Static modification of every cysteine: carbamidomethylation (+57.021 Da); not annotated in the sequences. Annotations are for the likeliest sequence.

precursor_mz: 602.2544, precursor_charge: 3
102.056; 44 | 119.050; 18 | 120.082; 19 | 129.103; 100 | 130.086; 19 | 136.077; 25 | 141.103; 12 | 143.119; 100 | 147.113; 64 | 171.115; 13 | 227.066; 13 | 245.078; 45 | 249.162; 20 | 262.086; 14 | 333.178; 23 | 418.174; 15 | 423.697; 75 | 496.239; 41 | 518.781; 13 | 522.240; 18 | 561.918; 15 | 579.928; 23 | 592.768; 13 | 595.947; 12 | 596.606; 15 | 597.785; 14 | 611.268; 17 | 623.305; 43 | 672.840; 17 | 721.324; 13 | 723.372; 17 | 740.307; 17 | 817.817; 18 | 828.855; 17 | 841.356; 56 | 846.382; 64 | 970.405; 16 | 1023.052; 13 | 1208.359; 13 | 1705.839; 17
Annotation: 147.113 y1, 333.178 y3, 496.239 y4, 611.268 y5, 740.307 y6, 841.356 y7, 970.405 y8, 817.817 y13 2+, 171.115 b2, 418.174 b7 2+, 129.103 y1-H2O, 130.086 y1-NH3, 141.103 b3-H2O 2+, 143.119 a2, 102.056 imm(E), 136.077 imm(Y)
Possible peptides:
* GIKTCN(+0.98)CETEDYGEK [high]
Calculated monoisotopic mass: 1803.7291 Da; Matched intensity: 52%; Protein match: Heterogeneous nuclear ribonucleoprotein U (HNRNPU, Q00839); Location: 385-399; Precursor neutral mass: 1803.741 Da; Residues the ladder does not order: G1-I2, K3-C7, G13-E14

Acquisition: Organism: Homo sapiens. Proteomes of microdissected cells from formalin-fixed paraffin-embedded human colorectal normal mucosa, adenoma and cancer were compared. The design supports comparison of disease groups across patients, with several runs per patient sample. Experimental condition: material: colorectal tissue, microdissected cells (FFPE); clinical group: adenoma. Digest: trypsin. Fragmentation = HCD.